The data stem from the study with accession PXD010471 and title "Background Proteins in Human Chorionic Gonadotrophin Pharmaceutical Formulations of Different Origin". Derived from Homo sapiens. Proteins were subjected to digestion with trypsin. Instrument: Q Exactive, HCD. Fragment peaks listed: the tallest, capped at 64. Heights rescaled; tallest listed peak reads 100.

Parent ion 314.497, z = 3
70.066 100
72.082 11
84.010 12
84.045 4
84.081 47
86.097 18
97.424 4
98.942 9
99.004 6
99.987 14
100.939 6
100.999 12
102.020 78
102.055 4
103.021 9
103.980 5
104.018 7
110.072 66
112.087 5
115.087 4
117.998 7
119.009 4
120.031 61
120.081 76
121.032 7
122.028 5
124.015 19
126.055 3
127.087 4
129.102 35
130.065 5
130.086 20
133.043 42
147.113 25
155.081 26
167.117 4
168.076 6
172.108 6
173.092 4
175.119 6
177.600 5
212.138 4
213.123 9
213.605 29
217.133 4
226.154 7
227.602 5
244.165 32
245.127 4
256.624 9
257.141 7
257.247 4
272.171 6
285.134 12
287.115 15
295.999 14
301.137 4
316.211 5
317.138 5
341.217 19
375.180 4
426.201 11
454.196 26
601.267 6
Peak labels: 147.113 -> y1 +K; 244.165 -> y2 +P; 341.217 -> y3 +P; 317.138 -> b2 +RC[+57.0215]; 454.196 -> b3 +H; 227.602 -> b3(2+); 601.267 -> b4 +F; 301.137 -> b4(2+); 129.102 -> y1-H2O; 130.086 -> y1-NH3; 226.154 -> y2-H2O; 426.201 -> a3; 70.066 -> P immonium; 84.081 -> K-NH3 immonium; 110.072 -> H immonium; 112.087 -> R-NH3 immonium; 120.081 -> F immonium; 133.043 -> C(cam) immonium
Candidates, best first:
- RC[+57.0215]HFPPK: good, 95%
Modified residues: carbamidomethylation on C2 | Elemental formula: C42H64N14O9S | Explained intensity: 51% | Cleavages seen: 5 of 6 | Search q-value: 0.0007 | Species: Homo sapiens | Cleavage: one end was not made by the enzyme